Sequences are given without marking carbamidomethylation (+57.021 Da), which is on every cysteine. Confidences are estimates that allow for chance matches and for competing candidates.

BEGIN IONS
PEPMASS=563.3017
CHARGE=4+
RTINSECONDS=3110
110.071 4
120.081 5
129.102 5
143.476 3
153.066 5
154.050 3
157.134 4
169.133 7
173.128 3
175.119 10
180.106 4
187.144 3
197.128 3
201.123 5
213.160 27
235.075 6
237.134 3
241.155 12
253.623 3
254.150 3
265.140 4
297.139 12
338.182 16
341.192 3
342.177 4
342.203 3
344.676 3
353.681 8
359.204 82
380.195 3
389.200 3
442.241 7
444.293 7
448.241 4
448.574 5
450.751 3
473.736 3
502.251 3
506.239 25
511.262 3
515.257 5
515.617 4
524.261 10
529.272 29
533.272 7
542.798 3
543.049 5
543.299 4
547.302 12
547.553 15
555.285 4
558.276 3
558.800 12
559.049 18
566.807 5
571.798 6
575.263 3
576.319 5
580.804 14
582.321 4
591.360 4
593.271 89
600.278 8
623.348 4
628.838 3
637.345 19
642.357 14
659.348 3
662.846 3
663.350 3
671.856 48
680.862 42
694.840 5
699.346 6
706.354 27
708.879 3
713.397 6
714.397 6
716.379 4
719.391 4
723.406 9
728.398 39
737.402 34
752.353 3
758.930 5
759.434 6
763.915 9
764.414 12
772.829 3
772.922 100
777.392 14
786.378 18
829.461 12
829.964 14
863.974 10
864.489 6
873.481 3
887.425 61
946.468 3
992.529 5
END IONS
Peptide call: KVHINGCHTLLSLALSM[Oxidation]PSR
Chance of being right: 99%
Next best: none close
Formula: C96H164N30O28S2
Calculated monoisotopic mass: 2249.1773 Da
Precursor error: +0.2 ppm
Share of listed intensity explained: 71%
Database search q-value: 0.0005
Protein match: Condensin complex subunit dpy-26 (dpy-26, G5EGE9)
Fragment ions: 175.119 -> y1+; 359.204 -> y3+; 180.106 -> y3++; 506.239 -> y4+; 253.623 -> y4++; 593.271 -> y5+; 297.139 -> y5++; 706.354 -> y6+; 353.681 -> y6++; 777.392 -> y7+; 389.200 -> y7++; 946.468 -> b8+; 473.736 -> b8++; 524.261 -> b9++; 580.804 -> b10++; 637.345 -> b11++; 680.862 -> b12++; 737.402 -> b13++; 772.922 -> b14++; 515.617 -> b14+++; 829.461 -> b15++; 582.321 -> b16+++; 341.192 -> y3-H2O+; 342.177 -> y3-NH3+; 442.241 -> y4-CH4SO+; 529.272 -> y5-CH4SO+; 575.263 -> y5-H2O+; 265.140 -> y5-CH4SO++; 642.357 -> y6-CH4SO+; 344.676 -> y6-H2O++; 713.397 -> y7-CH4SO+; 380.195 -> y7-H2O++; 515.257 -> b9-H2O++; 571.798 -> b10-H2O++; 628.838 -> b11-NH3++; 671.856 -> b12-H2O++; 728.398 -> b13-H2O++; 763.915 -> b14-H2O++; 764.414 -> b14-NH3++; 863.974 -> b16-H2O++; 547.302 -> p-CH4SO++++; 558.800 -> p-H2O++++; 559.049 -> p-NH3++++; 173.128 -> int. LS-CO; 201.123 -> int. LS; 235.075 -> int. SM[Oxidation]; 237.134 -> int. VH; 110.071 -> H immonium; 547.553 -> p-CH4SO++++ M+1; 829.964 -> b15++ M+1

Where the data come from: Organism of origin: Caenorhabditis elegans. Protease for the digest: trypsin. MS instrument: Orbitrap Ascend.